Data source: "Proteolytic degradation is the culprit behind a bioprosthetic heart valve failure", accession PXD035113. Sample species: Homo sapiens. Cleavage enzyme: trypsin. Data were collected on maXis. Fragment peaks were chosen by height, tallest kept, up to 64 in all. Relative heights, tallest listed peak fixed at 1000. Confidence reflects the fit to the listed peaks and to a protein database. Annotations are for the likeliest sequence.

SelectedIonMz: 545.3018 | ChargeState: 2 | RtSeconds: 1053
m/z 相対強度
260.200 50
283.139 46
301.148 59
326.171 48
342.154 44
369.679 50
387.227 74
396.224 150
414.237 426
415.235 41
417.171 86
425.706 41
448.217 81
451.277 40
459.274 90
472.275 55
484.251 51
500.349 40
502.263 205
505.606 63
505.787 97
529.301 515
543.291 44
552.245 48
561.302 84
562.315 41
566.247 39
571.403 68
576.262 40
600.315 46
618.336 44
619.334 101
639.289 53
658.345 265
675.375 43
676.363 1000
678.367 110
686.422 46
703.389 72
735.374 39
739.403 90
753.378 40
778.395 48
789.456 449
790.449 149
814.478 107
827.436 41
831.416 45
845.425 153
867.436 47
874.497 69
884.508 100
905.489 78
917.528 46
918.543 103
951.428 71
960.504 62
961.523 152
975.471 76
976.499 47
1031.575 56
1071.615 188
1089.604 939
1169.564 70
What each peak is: y2+ +LK = 260.200, y4+ +PD = 472.275, y5+ +G = 529.301, y6+ +F = 676.363, y7+ +L = 789.456, y8+ +K = 917.528, y8++ = 459.274, b3+ +GDK = 301.148, b4+ +L = 414.237, b5+ +F = 561.302, b6+ +G = 618.336, y6-H2O+ = 658.345, b3-H2O+ = 283.139, b4-H2O+ = 396.224, b5-H2O+ = 543.291, b6-H2O+ = 600.315, int PDL = 326.171, int LFGP = 415.235
Leading candidate: GDKLFGPDLK (99%)
Elemental formula: C50H80N12O15
Precursor mass error: +2.2 ppm
Bonds covered: 6 of 9
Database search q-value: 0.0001
Protein's organism: Homo sapiens
Observed mass: 1088.589 Da